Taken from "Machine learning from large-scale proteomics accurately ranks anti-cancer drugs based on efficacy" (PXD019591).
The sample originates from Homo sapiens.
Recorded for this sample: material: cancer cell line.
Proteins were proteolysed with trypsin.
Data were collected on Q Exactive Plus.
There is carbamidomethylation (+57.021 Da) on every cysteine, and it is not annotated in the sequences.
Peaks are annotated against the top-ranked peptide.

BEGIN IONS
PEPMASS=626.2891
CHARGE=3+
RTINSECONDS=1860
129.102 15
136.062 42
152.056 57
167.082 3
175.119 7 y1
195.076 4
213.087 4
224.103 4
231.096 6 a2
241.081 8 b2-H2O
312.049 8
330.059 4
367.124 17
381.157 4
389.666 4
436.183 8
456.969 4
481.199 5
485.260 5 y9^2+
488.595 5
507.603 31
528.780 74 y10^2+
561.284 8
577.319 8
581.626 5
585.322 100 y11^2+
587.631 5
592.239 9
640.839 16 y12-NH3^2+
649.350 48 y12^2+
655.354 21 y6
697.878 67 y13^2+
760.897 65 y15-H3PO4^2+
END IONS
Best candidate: EEGS(ph)PQLSSARPSPAQR
Certainty: 99%
Modifications: phosphorylation on S4 | Molecular formula: C73H122N25O31P | Monoisotopic mass: 1875.8476 Da | Error: -1.1 ppm | Backbone bonds with an ion: 7 of 16 | Protein match: Pleckstrin homology domain-containing family G member 1 (PLEKHG1, Q9ULL1) | Protein's organism: Homo sapiens | Precursor neutral mass: 1875.845 Da | Residues the ladder does not order: E1-S4, S9-R11, P12-Q16